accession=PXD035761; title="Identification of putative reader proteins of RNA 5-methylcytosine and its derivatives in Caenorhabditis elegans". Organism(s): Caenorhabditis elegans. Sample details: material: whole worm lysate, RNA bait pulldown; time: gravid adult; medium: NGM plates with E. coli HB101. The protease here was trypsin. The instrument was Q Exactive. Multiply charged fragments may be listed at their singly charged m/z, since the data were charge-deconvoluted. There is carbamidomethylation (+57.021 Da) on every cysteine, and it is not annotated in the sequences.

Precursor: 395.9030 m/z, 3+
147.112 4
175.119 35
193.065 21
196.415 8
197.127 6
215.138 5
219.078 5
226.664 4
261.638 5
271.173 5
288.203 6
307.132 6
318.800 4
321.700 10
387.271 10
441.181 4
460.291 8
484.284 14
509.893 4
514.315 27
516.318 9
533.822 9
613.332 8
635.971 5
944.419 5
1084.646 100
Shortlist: {"TGLRELEVLR": "99%"}
Modified residues: none | Precursor error: -0.5 ppm | Cleavages seen: 6 of 9 | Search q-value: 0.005 | Taxon: Caenorhabditis elegans
Ion assignments: y1 175.119 | y2 288.203 | y3 387.271 | y4 516.318 | y8++ 514.315 | y9 1084.646 | y2-NH3 271.173 | y9-H2O++ 533.822